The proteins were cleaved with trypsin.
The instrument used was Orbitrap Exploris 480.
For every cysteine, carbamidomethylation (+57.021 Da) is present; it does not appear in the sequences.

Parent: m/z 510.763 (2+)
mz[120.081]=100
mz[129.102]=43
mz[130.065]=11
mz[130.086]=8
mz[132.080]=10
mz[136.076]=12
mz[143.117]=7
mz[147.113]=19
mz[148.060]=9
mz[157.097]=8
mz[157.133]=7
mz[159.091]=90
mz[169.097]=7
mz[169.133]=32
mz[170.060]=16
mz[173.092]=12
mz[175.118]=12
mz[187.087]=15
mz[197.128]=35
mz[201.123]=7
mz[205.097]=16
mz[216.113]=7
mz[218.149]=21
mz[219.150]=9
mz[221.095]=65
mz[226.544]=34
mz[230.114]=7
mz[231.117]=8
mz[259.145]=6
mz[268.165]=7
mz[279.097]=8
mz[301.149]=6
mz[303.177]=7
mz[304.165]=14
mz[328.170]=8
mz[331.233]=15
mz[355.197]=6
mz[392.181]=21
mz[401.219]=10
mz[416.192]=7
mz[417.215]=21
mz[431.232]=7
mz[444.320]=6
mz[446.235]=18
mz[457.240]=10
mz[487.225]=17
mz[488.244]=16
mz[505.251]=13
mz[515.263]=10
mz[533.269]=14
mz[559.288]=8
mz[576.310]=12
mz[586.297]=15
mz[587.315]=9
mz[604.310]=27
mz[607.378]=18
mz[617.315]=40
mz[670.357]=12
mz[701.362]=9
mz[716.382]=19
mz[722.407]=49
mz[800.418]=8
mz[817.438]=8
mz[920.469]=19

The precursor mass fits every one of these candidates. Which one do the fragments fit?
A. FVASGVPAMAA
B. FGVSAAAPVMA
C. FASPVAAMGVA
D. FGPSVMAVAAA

FGVSAAAPVMA, candidate B.

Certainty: high
Labelled peaks:
120.081  Imm-F
187.087  b_2-H2O
205.097  b_2
221.095  y_2
230.114  int SAA
268.165  int APV
301.149  int SAAA
304.165  b_3
328.170  int PVM
417.215  y_4
515.263  b_6-H2O
533.269  b_6
559.288  y_6
576.310  a_7
586.297  b_7-H2O
604.310  b_7
701.362  b_8